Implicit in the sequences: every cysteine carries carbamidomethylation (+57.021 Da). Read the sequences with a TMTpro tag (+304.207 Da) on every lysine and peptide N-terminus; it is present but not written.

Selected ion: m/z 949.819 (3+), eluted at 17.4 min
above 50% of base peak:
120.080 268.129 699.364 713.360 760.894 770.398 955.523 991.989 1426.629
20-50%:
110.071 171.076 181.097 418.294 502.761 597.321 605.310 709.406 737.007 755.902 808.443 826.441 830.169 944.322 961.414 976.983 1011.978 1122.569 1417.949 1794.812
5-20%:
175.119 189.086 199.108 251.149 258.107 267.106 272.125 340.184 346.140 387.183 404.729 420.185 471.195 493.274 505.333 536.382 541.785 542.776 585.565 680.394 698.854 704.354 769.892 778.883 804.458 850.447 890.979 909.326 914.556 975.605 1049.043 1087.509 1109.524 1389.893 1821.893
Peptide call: LFDQFFGEHLLESDLFPTSTSL (90%)
Mods: only the fixed ones
Chemical formula: C127[13C]7H196N26[15N]2O40
Monoisotopic mass: 2846.4339 Da
Matched intensity: 35%
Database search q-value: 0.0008
Protein match: Alpha-crystallin B chain (CRYAB, P02511)
Residues: 23-44
Taxon: Homo sapiens
Neutral mass: 2846.435 Da
Order taken from the database: F2-D3, F6-H9, S13-D14, L15-F16, P17-L22
Fragment assignments: 110.071 = imm H, 120.080 = imm F, 387.183 = int PTST, 418.294 = b1, 471.195 = int FGEH, 493.274 = int EHLL, 605.310 = y6, 680.394 = b3, 704.354 = b9-H2O++, 713.360 = b9++, 760.894 = b10-H2O++, 769.892 = b10++, 808.443 = b4, 826.441 = b11++, 890.979 = b12++, 955.523 = b5, 991.989 = b14++

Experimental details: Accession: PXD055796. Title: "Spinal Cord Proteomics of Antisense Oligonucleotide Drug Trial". The biological source of the sample is Homo sapiens. Experimental condition: run type: fraction series; material: spinal cord tissue; extract: high-pH reversed-phase peptide fraction; fraction: 06. Digestion: trypsin. The measurements used Orbitrap Astral as the mass spectrometer and HCD for fragmentation.